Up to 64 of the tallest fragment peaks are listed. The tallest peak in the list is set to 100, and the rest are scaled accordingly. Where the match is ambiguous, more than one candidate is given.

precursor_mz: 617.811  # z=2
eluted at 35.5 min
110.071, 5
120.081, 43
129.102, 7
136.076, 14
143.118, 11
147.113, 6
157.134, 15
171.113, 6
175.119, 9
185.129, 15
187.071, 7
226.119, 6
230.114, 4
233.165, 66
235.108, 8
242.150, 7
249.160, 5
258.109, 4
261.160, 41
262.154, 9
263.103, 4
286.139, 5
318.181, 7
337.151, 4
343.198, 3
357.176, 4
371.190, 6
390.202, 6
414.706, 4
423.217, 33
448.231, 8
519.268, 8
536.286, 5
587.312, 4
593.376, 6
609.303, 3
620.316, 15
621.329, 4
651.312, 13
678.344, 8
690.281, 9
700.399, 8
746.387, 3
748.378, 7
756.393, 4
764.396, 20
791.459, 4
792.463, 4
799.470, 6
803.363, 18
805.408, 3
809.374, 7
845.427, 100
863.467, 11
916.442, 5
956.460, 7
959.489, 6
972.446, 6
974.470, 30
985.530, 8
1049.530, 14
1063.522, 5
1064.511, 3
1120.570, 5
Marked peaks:
120.081  F immonium
175.119  y1
226.119  PQ internal
230.114  QT internal
233.165  a2
261.160  b2
262.154  y2
390.202  b3
414.706  y7-NH3²⁺
423.217  y7²⁺
448.231  y3
519.268  y4
609.303  precursor-NH3²⁺
620.316  y5
748.378  y6
845.427  y7
956.460  b8-NH3
974.470  y8
What it could be: {"FLEPQTAWSR": "very high"}
Modified residues: none; Molecular formula: C57H83N15O16; Calculated mass: 1233.6142 Da; Matched intensity: 55%; Cleavages seen: 8 of 9; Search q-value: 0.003; Neutral mass: 1233.607 Da

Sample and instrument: Sample source (organism): Scophthalmus maximus. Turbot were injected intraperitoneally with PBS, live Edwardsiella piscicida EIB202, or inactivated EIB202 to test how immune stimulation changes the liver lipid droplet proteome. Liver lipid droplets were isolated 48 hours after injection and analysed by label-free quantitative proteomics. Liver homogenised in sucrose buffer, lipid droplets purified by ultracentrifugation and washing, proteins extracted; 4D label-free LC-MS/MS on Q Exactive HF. Digest: trypsin. Run on Q Exactive HF, fragmented with HCD.